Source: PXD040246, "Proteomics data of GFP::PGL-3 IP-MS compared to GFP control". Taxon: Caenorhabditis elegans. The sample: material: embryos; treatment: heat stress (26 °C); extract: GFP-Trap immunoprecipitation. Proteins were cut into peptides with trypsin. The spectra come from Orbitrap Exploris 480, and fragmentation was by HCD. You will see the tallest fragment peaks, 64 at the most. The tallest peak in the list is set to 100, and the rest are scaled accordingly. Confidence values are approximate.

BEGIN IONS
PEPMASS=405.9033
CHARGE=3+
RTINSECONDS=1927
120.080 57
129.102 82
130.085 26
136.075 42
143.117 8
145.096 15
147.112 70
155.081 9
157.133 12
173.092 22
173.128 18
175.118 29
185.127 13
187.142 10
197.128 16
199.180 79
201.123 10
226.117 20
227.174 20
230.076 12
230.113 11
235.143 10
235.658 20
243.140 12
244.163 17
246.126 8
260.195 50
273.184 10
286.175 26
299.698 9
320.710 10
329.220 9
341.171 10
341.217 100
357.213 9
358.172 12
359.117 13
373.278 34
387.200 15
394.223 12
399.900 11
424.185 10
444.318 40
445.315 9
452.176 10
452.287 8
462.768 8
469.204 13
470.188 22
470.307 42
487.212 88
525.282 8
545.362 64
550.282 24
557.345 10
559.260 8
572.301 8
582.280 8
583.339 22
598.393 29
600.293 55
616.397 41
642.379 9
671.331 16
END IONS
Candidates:
  KNDELATAILK [almost certain, 99%]
Modified residues: none | Elemental formula: C53H94N14O18 | Theoretical neutral mass: 1214.6871 Da | Error: +0.8 ppm | Bond coverage: 9 of 10 | Organism: Caenorhabditis elegans | Observed mass: 1214.688 Da | Residues whose order the peaks leave open: K1-N2
Marked peaks: 487.212 (b4), 129.102 (y1-H2O), 199.180 (internal-IL-CO), 147.112 (y1), 545.362 (y5), 600.293 (b5), 260.195 (y2), 616.397 (y6), 444.318 (y4), 373.278 (y3), 598.393 (y6-H2O), 286.175 (internal-LAT), 130.085 (y1-NH3), 173.092 (internal-AT), 470.188 (b4-NH3), 227.174 (internal-IL), 226.117 (b2-NH3), 671.331 (b6), 145.096 (internal-AT-CO), 359.117 (internal-NDE), 185.127 (internal-LA), 469.204 (b4-H2O), 358.172 (b3), 230.076 (internal-ND), 243.140 (b2), 157.133 (internal-LA-CO), 399.900 (parent-H2O+++), 187.142 (y3++), 273.184 (y5++), 155.081 (internal-AT-H2O), 299.698 (y6-H2O++), 357.213 (internal-LATA), 582.280 (b5-H2O), 572.301 (a5)